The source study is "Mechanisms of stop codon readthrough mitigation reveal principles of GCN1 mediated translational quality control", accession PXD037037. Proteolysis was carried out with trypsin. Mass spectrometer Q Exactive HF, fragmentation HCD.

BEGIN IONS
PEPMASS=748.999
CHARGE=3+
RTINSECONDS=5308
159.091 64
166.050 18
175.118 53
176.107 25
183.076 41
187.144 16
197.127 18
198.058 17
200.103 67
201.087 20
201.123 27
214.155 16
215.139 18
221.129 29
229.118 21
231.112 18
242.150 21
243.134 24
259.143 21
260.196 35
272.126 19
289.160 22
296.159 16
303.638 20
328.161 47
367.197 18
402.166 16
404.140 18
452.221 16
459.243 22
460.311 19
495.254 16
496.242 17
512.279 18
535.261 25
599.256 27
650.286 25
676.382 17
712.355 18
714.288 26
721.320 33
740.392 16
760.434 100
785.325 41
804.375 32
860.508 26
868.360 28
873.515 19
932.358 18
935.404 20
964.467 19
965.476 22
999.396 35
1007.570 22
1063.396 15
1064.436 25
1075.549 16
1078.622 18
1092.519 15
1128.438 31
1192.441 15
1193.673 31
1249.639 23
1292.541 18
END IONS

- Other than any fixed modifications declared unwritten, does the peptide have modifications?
  Yes. To be listed: oxidation on M13 and oxidation on M16.

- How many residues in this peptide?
  The peptide is 19 residues long.

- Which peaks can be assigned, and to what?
  y1 at 175.12, y2 at 289.16, y3 at 452.22, y4 at 599.26, y5 at 714.29, y6 at 785.33, y7 at 932.36, y8 at 1063.40, y9 at 1192.44, b2 at 200.10, b3 at 328.16, b5 at 512.28, b7 at 712.36, y4-64 at 535.26, y5-64 at 650.29, y6-64 at 721.32, y7-64 at 868.36, y8-64 at 999.40, y9-64 at 1128.44, b2-17 at 183.08, b5-17 at 495.25, internal-AAE at 272.13

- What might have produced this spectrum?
  AQQLAAELEVEMM(ox)ADM(ox)YNR, very high, 98%

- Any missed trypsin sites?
  Zero.

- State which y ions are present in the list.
  y1, y2, y3, y4, y5, y6, y7, y8 and y9.

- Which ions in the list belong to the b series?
  b2, b3, b5 and b7.